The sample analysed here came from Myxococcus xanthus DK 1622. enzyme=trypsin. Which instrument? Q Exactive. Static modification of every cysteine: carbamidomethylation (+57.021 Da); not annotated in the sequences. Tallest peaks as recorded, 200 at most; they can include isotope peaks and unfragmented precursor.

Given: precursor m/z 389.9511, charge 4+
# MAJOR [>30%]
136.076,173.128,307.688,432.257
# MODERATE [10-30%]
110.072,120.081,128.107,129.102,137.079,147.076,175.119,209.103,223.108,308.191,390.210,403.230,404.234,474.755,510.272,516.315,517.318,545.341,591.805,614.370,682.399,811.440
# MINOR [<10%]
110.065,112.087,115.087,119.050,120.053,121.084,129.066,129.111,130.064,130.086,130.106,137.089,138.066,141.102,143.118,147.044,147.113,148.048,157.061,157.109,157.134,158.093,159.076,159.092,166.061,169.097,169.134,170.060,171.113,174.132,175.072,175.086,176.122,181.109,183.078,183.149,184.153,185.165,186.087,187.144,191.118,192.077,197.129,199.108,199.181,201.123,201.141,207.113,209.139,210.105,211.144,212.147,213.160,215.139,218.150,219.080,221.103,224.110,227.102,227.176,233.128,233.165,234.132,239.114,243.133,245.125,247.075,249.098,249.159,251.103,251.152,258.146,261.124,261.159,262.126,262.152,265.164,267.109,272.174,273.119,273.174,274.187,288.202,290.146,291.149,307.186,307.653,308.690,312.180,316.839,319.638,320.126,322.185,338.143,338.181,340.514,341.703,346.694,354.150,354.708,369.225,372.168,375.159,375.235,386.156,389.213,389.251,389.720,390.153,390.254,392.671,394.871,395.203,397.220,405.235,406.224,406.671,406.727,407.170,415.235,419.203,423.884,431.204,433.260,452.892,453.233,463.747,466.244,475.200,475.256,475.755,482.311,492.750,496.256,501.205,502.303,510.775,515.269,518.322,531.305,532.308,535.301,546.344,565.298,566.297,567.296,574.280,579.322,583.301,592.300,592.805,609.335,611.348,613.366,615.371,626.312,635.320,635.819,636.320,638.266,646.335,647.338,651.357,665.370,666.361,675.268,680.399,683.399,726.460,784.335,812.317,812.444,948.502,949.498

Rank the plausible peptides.
SISSYAHEHLGLSR
Confidence in the match: very high
Close rivals: nothing close

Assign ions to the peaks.
110.07: Imm-H; 112.09: Imm-R-NH3; 136.08: Imm-Y; 137.08: Imm-Y isotope; 143.12: int(LG-CO); 147.08: int(SS-CO); 157.06: int(SS-H2O); 157.11: y1-H2O; 158.09: y1-NH3; 171.11: int(LG); 173.13: a2; 174.13: a2 isotope; 175.07: int(SS); 175.12: y1; 176.12: y1 isotope; 181.11: int(AH-CO); 201.12: b2; 209.10: int(AH); 210.11: int(AH) isotope; 223.11: int(SY-CO); 224.11: int(SY-CO) isotope; 239.11: int(HE-CO); 245.13: y2-NH3; 249.10: int(HE-H2O); 251.10: int(SY); 251.15: int(HL); 258.15: int(GLS); 262.15: y2; 267.11: int(HE); 273.17: y5++; 316.84: y8+++; 338.14: int(AHE); 340.51: y9+++; 341.70: y6++; 372.17: int(YAH); 375.24: y3; 394.87: y10+++; 395.20: y10+++ isotope; 397.22: y7-H2O++; 406.22: y7++; 423.88: y11+++; 432.26: y4; 433.26: y4 isotope; 452.89: y12+++; 466.24: y8-NH3++; 474.76: y8++; 475.26: y8++ isotope; 475.76: y8++ 2nd isotope; 510.27: y9++; 510.78: y9++ isotope; 545.34: y5; 546.34: y5 isotope; 591.81: y10++; 626.31: y11-H2O++; 635.32: y11++; 635.82: y11++ isotope; 636.32: y11++ 2nd isotope; 665.37: y6-NH3; 682.40: y6; 683.40: y6 isotope; 811.44: y7; 812.44: y7 isotope; 948.50: y8; 949.50: y8 isotope

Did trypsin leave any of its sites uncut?
Missed cleavages: none.

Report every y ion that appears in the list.
y1, y2, y3, y4, y5, y6, y7, y8, y9, y10, y11 and y12.

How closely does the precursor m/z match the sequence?
Referenced to the computed m/z of 389.9509, the error is +0.6 ppm.